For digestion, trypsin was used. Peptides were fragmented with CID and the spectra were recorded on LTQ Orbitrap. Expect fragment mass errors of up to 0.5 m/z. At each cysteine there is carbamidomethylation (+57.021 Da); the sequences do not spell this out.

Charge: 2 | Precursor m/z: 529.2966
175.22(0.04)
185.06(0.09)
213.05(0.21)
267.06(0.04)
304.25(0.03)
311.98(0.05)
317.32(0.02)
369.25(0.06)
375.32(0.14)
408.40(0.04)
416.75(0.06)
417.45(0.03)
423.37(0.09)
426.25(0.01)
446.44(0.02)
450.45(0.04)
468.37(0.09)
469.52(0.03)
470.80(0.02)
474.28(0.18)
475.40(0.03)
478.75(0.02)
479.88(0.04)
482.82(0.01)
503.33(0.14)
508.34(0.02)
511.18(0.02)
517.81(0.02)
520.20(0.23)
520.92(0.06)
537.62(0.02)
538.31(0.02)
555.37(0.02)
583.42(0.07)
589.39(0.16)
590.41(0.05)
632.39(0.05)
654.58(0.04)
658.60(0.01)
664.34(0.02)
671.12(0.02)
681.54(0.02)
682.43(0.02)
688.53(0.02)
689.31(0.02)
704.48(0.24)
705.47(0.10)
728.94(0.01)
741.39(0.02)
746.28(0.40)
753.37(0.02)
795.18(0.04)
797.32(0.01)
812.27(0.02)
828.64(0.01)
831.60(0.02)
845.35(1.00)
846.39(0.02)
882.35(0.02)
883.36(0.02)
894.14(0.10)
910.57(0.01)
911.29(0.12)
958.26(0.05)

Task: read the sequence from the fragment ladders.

The precursor, m/z 529.2966 with charge state 2+, has neutral mass 1056.579 Da.

y series | from C-terminus | start H2O + H+ (19.018):
y 317.32: +298.30 = residues not identified by this step
y 503.33: +186.01 = a gap consistent with W, or A + D, or E + G, or S + V
y 632.39: +129.06 = E
y 746.28: +113.89 = N
y 845.35: +99.07 = V
y 958.26: +112.91 = L/I
Step from the final y ion to the whole peptide (MH+): 99.33 = V

b ions read from the N-terminal end; the starting point is a proton (1.007):
b2 213.05: +212.04 = a gap consistent with D + P, or L/I + V
b3 311.98: +98.93 = V
b5 555.37: +243.39 = a gap consistent with D + K/Q, or E + N, or G + W, or R + S
b 812.27: +256.90 = a gap consistent with A + W, or C(+57.02) + P, or E + K/Q, or R + T
b 911.29: +99.02 = V
Delta (MH+ - H2O - last b): 128.29 = K/Q

Joining the ladders at b 812.27 and y 317.32: 71.00 = A

That gives VLVNE[186.01 Da]AV(K/Q); these steps do not settle the rest. Mass does not tell L from I, so L stands for either.

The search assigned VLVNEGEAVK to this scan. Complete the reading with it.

186.01: GE, 186.064 by calculation
Whole peptide: calculated 1056.582 Da, measured 1056.579.

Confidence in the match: 99%
Ions assigned: 185.06 [a2] | 213.05 [b2] | 311.98 [b3] | 317.32 [y3] | 423.37 [y8++] | 479.88 [y9++] | 503.33 [y5] | 520.20 [precursor-H2O++] | 555.37 [b5] | 632.39 [y6] | 746.28 [y7] | 795.18 [b8-NH3] | 812.27 [b8] | 845.35 [y8] | 846.39 [y8 iso1] | 911.29 [b9] | 958.26 [y9]